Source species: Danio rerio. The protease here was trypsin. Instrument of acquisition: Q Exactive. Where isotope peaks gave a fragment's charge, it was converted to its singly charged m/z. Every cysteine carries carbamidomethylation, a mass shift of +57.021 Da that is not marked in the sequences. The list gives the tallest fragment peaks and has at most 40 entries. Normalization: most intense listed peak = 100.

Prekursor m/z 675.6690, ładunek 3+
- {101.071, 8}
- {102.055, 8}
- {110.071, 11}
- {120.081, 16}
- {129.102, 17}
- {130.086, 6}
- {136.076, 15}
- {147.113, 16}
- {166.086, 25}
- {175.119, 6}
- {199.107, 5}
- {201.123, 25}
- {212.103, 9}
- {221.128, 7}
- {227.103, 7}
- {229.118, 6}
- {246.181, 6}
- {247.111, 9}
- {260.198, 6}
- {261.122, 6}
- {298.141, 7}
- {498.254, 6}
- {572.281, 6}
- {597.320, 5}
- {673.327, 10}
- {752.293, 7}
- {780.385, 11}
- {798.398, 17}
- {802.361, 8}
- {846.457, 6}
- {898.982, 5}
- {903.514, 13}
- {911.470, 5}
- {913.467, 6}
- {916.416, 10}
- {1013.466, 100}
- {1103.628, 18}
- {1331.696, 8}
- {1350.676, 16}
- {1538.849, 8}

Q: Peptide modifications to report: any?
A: No, there is none to report.

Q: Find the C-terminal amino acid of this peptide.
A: Arginine, R.

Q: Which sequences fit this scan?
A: VPEATVSNLTPNETYSFR [0.99]

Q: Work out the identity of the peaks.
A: 102.06 -> E immonium | 120.08 -> F immonium | 136.08 -> Y immonium | 175.12 -> y1 | 199.11 -> TP internal | 201.12 -> TV internal | 212.10 -> PN internal | 227.10 -> PE internal | 298.14 -> PEA internal | 498.25 -> b5 | 572.28 -> y4 | 597.32 -> b6 | 673.33 -> y5 | 780.39 -> b8-H2O | 798.40 -> b8 | 802.36 -> y6 | 911.47 -> b9 | 916.42 -> y7 | 1013.47 -> y8